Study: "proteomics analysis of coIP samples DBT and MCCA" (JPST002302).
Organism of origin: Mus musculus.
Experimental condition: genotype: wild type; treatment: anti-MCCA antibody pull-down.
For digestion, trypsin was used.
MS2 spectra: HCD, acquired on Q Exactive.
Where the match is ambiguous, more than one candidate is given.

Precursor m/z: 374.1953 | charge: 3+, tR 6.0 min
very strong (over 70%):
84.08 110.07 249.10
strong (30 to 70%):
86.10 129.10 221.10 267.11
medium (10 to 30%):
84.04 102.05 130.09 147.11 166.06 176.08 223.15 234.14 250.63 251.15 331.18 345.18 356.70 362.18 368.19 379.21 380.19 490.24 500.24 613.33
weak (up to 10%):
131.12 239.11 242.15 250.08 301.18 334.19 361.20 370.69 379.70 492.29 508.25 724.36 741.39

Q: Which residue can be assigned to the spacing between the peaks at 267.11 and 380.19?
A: That is a gap of 113.08, so it matches leucine or isoleucine (L/I) (residue mass 113.08).

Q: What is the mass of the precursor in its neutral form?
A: 1119.564 Da, i.e. (m/z − 1.00728) × 3.

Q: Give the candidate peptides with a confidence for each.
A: EHIQLHESK (near certain, 99%)

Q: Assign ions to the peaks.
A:
| m/z | ion |
|---|---|
| 84.04 | Imm-E-H2O |
| 84.08 | Imm-K-NH3 |
| 86.10 | Imm-L/I |
| 102.05 | a1 |
| 110.07 | Imm-H |
| 129.10 | y1-H2O |
| 130.09 | y1-NH3 |
| 147.11 | y1 |
| 223.15 | internal HI-CO |
| 234.14 | y2 |
| 239.11 | a2 |
| 242.15 | internal IQ |
| 249.10 | b2-H2O |
| 250.63 | y4^2 |
| 251.15 | internal HI |
| 267.11 | b2 |
| 331.18 | y8^3 |
| 345.18 | y3-H2O |
| 362.18 | b3-H2O |
| 368.19 | precursor-H2O^3 |
| 370.69 | b6-H2O^2 |
| 379.21 | internal HIQ |
| 379.70 | b6^2 |
| 380.19 | b3 |
| 490.24 | b4-H2O |
| 492.29 | internal HIQL |
| 500.24 | y4 |
| 508.25 | b4 |
| 613.33 | y5 |
| 724.36 | y6-NH3 |
| 741.39 | y6 |